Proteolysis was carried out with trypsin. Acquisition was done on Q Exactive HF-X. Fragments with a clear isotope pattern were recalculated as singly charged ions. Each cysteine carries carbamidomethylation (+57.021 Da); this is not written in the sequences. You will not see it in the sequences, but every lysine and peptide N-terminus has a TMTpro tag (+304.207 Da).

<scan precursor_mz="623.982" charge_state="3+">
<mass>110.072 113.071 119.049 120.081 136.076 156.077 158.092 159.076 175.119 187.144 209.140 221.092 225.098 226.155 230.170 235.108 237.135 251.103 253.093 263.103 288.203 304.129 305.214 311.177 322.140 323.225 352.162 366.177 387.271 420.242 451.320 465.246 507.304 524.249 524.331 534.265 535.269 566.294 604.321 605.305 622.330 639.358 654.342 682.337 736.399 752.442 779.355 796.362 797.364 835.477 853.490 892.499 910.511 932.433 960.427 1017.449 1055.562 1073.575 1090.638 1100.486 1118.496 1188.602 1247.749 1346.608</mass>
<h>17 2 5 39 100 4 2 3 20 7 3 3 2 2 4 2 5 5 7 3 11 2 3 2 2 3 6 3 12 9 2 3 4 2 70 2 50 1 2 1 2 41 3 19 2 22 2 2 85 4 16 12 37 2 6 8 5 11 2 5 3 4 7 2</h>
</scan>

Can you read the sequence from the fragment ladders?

Neutral precursor mass: 1868.924 Da, from m/z 623.982 at charge 3+.

Beginning at water plus a proton (19.018), read the y ions from the C-terminus:
y1 175.119: +156.101 = R
y2 288.203: +113.084 = L/I
y3 387.271: +99.068 = V
y4 524.331: +137.060 = H
y5 639.358: +115.027 = D
y6 752.442: +113.084 = L/I
y7 853.490: +101.048 = T
y8 910.511: +57.021 = G
y9 1073.575: +163.064 = Y
y10 1188.602: +115.027 = D
Remaining mass between the last y ion and MH+: 681.33 = a gap, left open

The b series goes from the N-terminus, and its starting value is a proton (1.007):
b1 420.242: +419.235 = D with the terminal +304.21
b2 535.269: +115.027 = D
b3 682.337: +147.068 = F
b4 797.364: +115.027 = D
b5 960.427: +163.063 = Y
b6 1017.449: +57.022 = G
b7 1118.496: +101.047 = T
b9 1346.608: +228.112 = a mass that would fit D + L/I, or E + V, or M + P

With a calculated mass of 1868.923 Da, DDFDYGTIDHVIR is the matched peptide. The steps do not tell L from I, so the letters chosen there are not shown by the ladders.

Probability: 0.99
Peaks accounted for: {"110.07": "imm(H)", "120.08": "imm(F)", "136.08": "imm(Y)", "158.09": "y1-NH3", "159.08": "GT internal", "175.12": "y1", "209.14": "HV-CO internal", "221.09": "YG internal", "225.10": "DH-CO internal", "235.11": "DF-CO internal", "237.14": "HV internal", "253.09": "DH internal", "263.10": "DF internal", "288.20": "y2", "304.13": "YGT-H2O internal", "305.21": "tag ion", "311.18": "y5-H2O 2+", "322.14": "YGT internal", "352.16": "DHV internal", "366.18": "IDH internal", "387.27": "y3", "420.24": "b1", "465.25": "IDHV internal", "507.30": "y4-NH3", "524.33": "y4", "535.27": "b2", "622.33": "y5-NH3", "639.36": "y5", "654.34": "a3", "682.34": "b3", "752.44": "y6", "779.36": "b4-H2O", "797.36": "b4", "835.48": "y7-H2O", "853.49": "y7", "892.50": "y8-H2O", "910.51": "y8", "932.43": "a5", "960.43": "b5", "1017.45": "b6", "1055.56": "y9-H2O", "1073.58": "y9", "1100.49": "b7-H2O", "1118.50": "b7", "1188.60": "y10", "1346.61": "b9"}